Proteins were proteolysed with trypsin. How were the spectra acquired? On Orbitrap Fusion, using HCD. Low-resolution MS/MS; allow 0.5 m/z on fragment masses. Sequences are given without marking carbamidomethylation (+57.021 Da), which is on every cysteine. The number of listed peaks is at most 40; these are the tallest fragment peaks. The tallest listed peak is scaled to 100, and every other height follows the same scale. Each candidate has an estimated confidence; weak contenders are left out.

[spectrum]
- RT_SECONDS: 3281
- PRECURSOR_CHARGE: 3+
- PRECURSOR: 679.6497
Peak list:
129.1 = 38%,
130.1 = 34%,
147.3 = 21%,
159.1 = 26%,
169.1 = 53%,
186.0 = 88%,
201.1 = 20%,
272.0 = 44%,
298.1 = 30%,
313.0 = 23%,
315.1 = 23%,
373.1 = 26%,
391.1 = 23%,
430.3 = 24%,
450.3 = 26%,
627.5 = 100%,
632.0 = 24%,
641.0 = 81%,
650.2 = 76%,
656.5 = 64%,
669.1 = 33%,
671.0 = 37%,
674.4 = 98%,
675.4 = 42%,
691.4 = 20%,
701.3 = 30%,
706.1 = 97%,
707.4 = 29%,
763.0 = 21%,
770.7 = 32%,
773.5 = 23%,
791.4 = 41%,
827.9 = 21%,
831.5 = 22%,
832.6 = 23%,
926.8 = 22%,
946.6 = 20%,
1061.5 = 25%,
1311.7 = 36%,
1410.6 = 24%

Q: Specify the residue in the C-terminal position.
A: Arginine [R].

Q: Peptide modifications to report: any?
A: No, nothing to report.

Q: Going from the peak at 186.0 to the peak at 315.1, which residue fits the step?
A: Difference 129.1, in line with glutamate (E) (residue mass 129.0).

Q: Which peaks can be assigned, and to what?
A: 391.1: y3, 831.5: y7, 946.6: y8, 1061.5: y9, 1311.7: y11, 656.5: y11++, 1410.6: y12, 706.1: y12++, 926.8: y17++, 186.0: b2, 315.1: b3, 627.5: b7, 373.1: y3-H2O, 169.1: b2-NH3, 298.1: b3-NH3

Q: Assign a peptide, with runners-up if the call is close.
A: GQEAAGIVSYDDGVFHSER, probability 99%

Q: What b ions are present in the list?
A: b2, b3 and b7.

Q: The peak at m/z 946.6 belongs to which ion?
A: The signal at m/z 946.6 is annotated y8: the last 8 residues (DGVFHSER), charge 1+.

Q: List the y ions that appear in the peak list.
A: y3, y7, y8, y9, y11, y12 and y17.

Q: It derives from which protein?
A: Amidophosphoribosyltransferase (purF, A0A1S1P706), residues 50 to 68.